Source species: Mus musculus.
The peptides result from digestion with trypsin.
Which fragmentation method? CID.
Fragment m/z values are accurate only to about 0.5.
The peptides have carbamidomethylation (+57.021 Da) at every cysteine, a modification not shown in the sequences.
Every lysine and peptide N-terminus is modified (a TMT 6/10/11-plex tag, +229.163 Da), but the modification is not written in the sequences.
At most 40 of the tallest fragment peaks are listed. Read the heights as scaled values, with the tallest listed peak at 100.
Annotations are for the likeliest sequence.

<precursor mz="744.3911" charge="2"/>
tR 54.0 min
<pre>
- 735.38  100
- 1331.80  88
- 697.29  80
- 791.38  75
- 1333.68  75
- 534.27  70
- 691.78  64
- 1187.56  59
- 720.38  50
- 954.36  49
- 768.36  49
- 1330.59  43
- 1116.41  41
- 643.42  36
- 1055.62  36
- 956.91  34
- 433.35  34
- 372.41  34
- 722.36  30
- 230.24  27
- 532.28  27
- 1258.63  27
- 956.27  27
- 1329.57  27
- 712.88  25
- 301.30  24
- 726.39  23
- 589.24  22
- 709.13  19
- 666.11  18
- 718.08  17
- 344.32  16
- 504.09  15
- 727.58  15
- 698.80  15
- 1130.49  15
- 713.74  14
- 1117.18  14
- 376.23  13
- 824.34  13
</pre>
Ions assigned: y1 +K = 376.23; y2 +G = 433.35; y3 +T = 534.27; y4 +Y = 697.29; y5 +A = 768.36; y7 +GM = 956.27; y8 +C = 1116.41; y9 +A = 1187.56; b1 +A = 301.30; b2 +A = 372.41; b3 +C = 532.28; b4 +G = 589.24; b5 +M = 720.38; b6 +A = 791.38; b7 +Y = 954.36; b8 +T = 1055.62; a2 = 344.32; a3 = 504.09; parent-H2O^2 = 735.38
Candidates, best first: {"AACGMAYTGK": "99%"}
PTMs: only the fixed ones
Calculated mass: 1486.7678 Da
Precursor error: -0.1 ppm
Bond coverage: 9 of 9
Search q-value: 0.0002
Residues the ladder does not order: none